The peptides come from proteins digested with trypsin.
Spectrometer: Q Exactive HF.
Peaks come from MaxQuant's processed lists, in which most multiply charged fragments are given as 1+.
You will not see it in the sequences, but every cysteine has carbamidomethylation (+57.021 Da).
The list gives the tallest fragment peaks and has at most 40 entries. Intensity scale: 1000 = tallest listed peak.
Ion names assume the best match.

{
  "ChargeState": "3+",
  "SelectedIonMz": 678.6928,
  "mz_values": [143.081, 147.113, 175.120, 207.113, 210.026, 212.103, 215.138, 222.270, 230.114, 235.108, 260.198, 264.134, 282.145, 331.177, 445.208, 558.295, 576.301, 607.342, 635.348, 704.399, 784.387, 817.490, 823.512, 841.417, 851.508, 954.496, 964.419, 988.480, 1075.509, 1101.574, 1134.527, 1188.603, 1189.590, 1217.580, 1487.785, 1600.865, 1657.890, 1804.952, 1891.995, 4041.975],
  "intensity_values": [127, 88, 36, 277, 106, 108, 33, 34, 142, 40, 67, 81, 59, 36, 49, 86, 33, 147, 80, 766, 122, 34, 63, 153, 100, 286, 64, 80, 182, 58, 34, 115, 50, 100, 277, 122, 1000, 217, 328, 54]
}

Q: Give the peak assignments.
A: y1+ 147.113, y2+ 260.198, y5+ 607.342, y6+ 704.399, y7+ 817.490, y14+ 1487.785, y15+ 1600.865, y16+ 1657.890, y17+ 1804.952, y18+ 1891.995, b2+ 143.081, b3+ 230.114, b13+ 1217.580, b3-H2O+ 212.103, a13+ 1189.590, SF-CO internal 207.113, SF internal 235.108, PPS-H2O internal 264.134, PPS internal 282.145, PPSY internal 445.208, PPSYI internal 558.295

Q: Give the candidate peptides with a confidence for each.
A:
* AASFGIGRPSSGELPPSYIK - 99%

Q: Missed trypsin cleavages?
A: No.

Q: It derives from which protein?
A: Altered inheritance of mitochondria protein 21 (BJF96_g2943, A0AA44WLL6), residues 151 to 170; number of other genes with the same peptide: 1.